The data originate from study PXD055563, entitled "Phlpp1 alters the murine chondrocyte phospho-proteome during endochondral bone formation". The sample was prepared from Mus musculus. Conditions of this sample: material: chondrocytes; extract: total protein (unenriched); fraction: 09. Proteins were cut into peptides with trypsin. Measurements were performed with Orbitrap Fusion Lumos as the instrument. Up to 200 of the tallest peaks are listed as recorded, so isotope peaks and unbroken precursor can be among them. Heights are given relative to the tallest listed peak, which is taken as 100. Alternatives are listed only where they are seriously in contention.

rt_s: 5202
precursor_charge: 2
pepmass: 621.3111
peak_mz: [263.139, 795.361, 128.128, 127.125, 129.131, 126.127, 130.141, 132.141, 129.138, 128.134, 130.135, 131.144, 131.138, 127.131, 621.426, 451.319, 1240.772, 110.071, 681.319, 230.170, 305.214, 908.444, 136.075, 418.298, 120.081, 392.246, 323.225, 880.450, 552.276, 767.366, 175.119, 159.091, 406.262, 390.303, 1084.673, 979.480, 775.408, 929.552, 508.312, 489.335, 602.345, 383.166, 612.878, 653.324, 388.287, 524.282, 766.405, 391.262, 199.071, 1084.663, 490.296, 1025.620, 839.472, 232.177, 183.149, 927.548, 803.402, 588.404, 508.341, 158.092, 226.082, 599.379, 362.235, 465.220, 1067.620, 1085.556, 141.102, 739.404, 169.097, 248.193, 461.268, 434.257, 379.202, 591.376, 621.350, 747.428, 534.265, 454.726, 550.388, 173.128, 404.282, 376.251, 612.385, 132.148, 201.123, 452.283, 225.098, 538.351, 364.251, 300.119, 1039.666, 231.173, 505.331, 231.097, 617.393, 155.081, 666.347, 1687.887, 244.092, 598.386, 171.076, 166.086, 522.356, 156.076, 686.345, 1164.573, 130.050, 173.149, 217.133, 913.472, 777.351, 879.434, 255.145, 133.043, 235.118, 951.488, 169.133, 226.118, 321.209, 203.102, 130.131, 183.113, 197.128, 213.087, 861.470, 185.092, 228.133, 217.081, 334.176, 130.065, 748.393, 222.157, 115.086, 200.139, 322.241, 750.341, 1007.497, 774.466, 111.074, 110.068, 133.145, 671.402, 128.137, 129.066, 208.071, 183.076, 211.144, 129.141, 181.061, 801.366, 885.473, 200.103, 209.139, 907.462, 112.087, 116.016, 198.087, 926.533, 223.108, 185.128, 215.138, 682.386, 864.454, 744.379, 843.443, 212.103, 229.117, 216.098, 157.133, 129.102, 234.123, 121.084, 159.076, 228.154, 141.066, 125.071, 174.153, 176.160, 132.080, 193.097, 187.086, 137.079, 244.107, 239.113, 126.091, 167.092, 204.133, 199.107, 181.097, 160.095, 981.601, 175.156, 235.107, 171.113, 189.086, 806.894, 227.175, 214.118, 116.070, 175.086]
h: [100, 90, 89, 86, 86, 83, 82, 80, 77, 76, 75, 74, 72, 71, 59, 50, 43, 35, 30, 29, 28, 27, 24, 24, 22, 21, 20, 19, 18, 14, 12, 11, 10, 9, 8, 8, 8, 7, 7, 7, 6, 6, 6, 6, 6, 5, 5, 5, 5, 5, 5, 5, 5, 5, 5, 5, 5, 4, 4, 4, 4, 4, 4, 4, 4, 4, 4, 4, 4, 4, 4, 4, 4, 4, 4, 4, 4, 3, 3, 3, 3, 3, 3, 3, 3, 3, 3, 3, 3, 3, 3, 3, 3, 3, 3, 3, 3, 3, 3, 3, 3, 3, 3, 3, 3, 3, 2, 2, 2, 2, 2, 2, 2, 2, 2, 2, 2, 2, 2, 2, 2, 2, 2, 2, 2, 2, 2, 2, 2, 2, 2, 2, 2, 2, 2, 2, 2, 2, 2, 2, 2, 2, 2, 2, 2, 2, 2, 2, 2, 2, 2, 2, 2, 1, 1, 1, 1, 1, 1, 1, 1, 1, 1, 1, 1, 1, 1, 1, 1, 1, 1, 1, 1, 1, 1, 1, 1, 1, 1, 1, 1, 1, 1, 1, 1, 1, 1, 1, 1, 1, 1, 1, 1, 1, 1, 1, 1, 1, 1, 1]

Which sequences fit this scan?
1) (+304.21)-SC(+57.02)ENLAPF (confidence 0.99)

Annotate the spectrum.
m/z 166.086: y1
m/z 263.139: y2
m/z 334.176: y3
m/z 392.246: b1
m/z 552.276: b2
m/z 681.319: b3
m/z 795.361: b4
m/z 908.444: b5
m/z 979.480: b6
m/z 534.265: b2-18
m/z 777.351: b4-18
m/z 364.251: a1
m/z 524.282: a2
m/z 653.324: a3
m/z 767.366: a4
m/z 880.450: a5
m/z 951.488: a6
m/z 120.081: immonium F
m/z 133.043: immonium C(cam)
m/z 305.214: cleaved tag
m/z 126.127: reporter
m/z 127.125: reporter
m/z 127.131: reporter
m/z 128.128: reporter
m/z 128.134: reporter
m/z 128.137: reporter
m/z 129.131: reporter
m/z 129.138: reporter
m/z 129.141: reporter
m/z 130.131: reporter
m/z 130.135: reporter
m/z 130.141: reporter
m/z 131.138: reporter
m/z 131.144: reporter
m/z 132.141: reporter
m/z 132.148: reporter
m/z 133.145: reporter
m/z 121.084: immonium F M+1

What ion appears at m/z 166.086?
m/z 166.086 represents y1, namely the last residue (F), charge 1+.

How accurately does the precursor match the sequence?
m/z calculated: 621.3114. Resulting error: -0.5 ppm.